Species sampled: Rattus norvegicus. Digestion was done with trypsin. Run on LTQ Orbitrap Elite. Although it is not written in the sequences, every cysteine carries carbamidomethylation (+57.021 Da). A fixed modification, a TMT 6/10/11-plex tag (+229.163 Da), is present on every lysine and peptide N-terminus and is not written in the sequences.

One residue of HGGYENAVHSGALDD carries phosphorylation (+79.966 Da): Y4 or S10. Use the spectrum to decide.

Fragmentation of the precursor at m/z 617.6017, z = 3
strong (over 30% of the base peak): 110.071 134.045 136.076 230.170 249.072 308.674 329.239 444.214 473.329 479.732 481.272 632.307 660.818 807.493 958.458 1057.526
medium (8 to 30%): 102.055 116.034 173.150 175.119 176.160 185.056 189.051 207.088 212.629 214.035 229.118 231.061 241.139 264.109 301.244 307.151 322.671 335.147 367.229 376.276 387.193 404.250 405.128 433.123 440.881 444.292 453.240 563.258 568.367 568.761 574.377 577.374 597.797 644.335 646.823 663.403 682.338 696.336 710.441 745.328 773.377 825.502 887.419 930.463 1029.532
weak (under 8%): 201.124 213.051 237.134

Supporting ion data: b6++ at 444.214, b7 at 958.458 and b8 at 1057.526. Fit: S10, not Y4. The modification is assigned to S10: HGGYENAVHS(ph)GALDD.

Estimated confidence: secure, 99%
Peak annotations: 230.170 [intact tag]; 110.071 [Imm-H]; 134.045 [y1]; 249.072 [y2]; 660.818 [b11-H3PO4++]; 136.076 [Imm-Y]; 1057.526 [b8]; 444.214 [b6++]; 481.272 [b3]; 958.458 [b7]; 479.732 [b7++]; 632.307 [b10-H3PO4++]; 231.061 [y2-H2O]; 644.335 [b4]; 367.229 [b1]; 887.419 [b6]; 773.377 [b5]; 241.139 [b3++]; 102.055 [Imm-E]; 1029.532 [a8]; 387.193 [b5++]; 229.118 [int. LD]; 212.629 [b2++]; 433.123 [int. HS(ph)GA]; 322.671 [b4++]; 930.463 [a7]; 696.336 [b12-H3PO4++]; 597.797 [b9++]; 116.034 [y1-H2O]; 745.328 [b12++]; 237.134 [int. VH]; 201.124 [int. LD-CO]